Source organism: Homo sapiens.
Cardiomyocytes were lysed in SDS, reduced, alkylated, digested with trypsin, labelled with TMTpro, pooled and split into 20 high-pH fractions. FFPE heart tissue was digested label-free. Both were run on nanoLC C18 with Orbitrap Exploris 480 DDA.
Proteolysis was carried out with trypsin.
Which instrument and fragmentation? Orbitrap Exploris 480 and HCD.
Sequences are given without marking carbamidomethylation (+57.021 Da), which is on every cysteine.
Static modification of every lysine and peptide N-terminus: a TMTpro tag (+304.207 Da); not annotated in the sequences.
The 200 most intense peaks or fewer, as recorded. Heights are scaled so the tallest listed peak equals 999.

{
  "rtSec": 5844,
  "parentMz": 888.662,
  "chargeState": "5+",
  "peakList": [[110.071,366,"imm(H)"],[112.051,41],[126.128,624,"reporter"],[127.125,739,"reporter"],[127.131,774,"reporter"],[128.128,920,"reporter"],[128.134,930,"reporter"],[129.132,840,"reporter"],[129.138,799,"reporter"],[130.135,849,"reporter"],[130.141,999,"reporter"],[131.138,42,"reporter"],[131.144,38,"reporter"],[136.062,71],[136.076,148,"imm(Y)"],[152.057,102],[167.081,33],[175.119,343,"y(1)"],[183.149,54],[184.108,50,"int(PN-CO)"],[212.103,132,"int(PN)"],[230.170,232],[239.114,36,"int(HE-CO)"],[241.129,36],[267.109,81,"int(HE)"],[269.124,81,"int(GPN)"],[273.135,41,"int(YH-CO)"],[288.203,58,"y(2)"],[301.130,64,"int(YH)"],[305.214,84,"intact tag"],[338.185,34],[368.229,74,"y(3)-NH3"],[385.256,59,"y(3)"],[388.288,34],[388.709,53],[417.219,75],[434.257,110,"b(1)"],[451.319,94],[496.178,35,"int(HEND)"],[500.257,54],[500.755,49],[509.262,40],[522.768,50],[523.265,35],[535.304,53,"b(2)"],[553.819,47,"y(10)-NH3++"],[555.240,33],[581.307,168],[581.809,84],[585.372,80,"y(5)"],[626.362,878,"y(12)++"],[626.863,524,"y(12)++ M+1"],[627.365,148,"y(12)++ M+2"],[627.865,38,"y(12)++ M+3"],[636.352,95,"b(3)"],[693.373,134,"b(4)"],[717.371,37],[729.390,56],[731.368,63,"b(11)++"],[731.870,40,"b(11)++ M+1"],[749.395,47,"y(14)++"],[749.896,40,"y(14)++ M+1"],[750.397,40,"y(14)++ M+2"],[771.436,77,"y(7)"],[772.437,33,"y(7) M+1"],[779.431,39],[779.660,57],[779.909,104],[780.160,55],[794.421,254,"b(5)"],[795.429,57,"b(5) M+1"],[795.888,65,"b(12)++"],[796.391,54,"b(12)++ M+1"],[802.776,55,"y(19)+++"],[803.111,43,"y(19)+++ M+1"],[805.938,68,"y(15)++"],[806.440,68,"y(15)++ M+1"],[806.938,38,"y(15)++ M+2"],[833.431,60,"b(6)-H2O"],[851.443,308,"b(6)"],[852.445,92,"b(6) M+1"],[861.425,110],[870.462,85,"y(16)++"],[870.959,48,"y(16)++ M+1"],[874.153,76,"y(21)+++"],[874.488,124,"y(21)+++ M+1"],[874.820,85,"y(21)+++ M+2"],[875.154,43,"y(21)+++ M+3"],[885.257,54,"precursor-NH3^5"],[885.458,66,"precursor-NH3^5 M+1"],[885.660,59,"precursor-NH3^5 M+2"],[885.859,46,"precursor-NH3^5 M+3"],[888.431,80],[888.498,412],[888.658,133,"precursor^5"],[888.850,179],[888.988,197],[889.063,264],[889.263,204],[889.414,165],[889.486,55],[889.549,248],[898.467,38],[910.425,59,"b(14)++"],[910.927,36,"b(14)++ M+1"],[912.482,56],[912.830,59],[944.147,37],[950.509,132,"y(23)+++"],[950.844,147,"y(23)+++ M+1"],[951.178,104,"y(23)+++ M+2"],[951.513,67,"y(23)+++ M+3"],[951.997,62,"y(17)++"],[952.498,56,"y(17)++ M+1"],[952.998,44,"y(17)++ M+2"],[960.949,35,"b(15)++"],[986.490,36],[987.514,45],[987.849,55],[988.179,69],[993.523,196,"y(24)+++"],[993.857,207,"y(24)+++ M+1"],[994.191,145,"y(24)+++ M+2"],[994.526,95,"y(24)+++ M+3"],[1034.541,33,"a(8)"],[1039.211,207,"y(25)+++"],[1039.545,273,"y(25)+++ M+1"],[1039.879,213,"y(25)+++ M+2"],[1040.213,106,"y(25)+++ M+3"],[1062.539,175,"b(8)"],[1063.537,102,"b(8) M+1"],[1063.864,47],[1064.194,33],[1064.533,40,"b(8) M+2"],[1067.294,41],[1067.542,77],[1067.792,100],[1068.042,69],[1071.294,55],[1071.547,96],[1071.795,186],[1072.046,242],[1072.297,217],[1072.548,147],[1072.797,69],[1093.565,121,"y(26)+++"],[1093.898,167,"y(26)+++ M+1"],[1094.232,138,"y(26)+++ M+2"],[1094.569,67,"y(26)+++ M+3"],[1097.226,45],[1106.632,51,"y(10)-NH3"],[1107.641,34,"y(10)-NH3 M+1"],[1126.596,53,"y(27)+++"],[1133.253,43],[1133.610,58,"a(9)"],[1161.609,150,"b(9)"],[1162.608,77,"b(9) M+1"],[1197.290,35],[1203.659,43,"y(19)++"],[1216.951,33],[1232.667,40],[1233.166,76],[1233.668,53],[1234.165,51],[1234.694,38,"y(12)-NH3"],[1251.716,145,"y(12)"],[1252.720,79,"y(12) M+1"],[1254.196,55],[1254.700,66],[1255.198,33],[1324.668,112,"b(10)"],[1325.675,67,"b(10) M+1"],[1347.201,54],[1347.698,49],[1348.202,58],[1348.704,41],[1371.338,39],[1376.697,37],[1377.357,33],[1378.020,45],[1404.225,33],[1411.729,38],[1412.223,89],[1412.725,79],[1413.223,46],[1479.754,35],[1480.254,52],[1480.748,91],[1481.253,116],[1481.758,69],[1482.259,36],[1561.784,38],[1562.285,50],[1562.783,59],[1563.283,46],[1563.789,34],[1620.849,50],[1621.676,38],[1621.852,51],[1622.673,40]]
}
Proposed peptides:
1. ETTGTGPNVYHENDTIAKYEIMDGAPVRGESIPIR (confidence 0.99)
Elemental formula: C181[13C]14H310N48[15N]4O63S
Theoretical neutral mass: 4438.2724 Da
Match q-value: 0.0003
Organism: Homo sapiens
Order not fixed by the main ion series: P7-N8, N13-D14, A17-K18, M22-D23, G24-R28, G29-E30, S31-I32